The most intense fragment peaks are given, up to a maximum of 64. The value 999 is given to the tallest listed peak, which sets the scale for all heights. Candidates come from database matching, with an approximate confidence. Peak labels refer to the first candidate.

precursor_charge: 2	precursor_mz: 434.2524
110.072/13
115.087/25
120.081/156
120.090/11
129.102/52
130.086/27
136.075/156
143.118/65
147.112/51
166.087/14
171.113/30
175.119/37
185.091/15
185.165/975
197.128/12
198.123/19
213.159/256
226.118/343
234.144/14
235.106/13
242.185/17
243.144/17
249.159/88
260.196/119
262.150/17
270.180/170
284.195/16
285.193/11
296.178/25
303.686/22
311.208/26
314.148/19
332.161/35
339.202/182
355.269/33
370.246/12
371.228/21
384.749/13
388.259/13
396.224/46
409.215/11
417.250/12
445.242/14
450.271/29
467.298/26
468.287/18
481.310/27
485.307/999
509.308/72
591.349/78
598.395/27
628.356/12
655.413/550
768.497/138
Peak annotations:
| m/z | ion |
|---|---|
| 147.112 | y1 +K |
| 260.196 | y2 +I |
| 591.349 | y5 +PSF |
| 296.178 | y5(2+) |
| 129.102 | y1-H2O |
| 130.086 | y1-NH3 |
| 242.185 | y2-H2O |
| 249.159 | a2 |
| 120.081 | F immonium |
| 136.075 | Y immonium |
Match: YLPSFIK
How sure: very likely
Close rivals: none close
Molecular formula: C44H66N8O10; Matched intensity: 15%; Precursor neutral mass: 866.490 Da; Residues the ladder does not order: Y1-L2, P3-F5

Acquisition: The sample under study is from Arabidopsis thaliana. The study looks for proteins that interact with QQS in Arabidopsis anthers at flower stages 12-15. Anthers from plants overexpressing tagged QQS (35S:QQS-Flag or 35S:QQS-GFP) and from wild type were immunoprecipitated with anti-FLAG or anti-GFP and analysed by MS. Wild type serves as the background control for each tag. Sample conditions: material: anthers; time: flower stage 12-15; genotype: QQS overexpression (35S:QQS-Flag); extract: anti-FLAG immunoprecipitation. The proteins underwent trypsin digestion. Note that the data were acquired on LTQ with HCD fragmentation.